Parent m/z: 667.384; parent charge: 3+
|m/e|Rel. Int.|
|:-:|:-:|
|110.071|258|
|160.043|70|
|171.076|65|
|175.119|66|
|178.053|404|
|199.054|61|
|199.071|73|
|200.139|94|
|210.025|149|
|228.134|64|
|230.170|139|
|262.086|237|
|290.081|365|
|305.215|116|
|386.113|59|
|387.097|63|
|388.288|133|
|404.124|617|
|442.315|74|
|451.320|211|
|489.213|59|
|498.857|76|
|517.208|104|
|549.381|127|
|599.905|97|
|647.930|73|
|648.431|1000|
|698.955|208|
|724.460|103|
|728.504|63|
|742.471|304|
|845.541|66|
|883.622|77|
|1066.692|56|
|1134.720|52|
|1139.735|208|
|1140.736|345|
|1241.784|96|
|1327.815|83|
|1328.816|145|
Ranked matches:
1. C(cam)ENLSTPTTLK(tmtpro)K(tmtpro) (99%)
PTMs: carbamidomethylation on C1, a TMTpro tag on K11 and a TMTpro tag on K12
Elemental formula: C74[13C]14H152N18[15N]4O27S
Calculated monoisotopic mass: 1999.1269 Da
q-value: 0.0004
Protein: Huntingtin (Htt, P42859)
Protein positions: 1940-1951
Order not shown by the fragments: C1-E2
Fragment matches: internal NL-CO at 200.139, internal NL at 228.134, a2 at 262.086, b2 at 290.081, tag ion at 305.215, b3-H2O at 386.113, b3-NH3 at 387.097, b3 at 404.124, y2++ at 442.315, y1 at 451.320, a4 at 489.213, y3++ at 498.857, b4 at 517.208, y4++ at 549.381, y5++ at 599.905, y6++ at 648.431, y7++ at 698.955, y8++ at 742.471, internal PTTLK(tmtpro) at 845.541, y2 at 883.622

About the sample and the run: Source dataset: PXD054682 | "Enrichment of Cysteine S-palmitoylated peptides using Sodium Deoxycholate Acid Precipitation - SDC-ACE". The study covers Acyrthosiphon pisum and Mus musculus. The sample: material: tissue membrane protein fraction (pooled TMT mix of six tissues); tmt channels: kidney, heart, brain, liver, brown adipose tissue, white adipose tissue (2 replicates each), tissue mixture; extract: SDC-ACE enriched de-palmitoylated peptides; method: TMTpro labelling, high pH RP fractionation, Orbitrap Exploris 480, HCD; fraction: high pH fraction 05. Proteolysis: trypsin. Fragmented by HCD.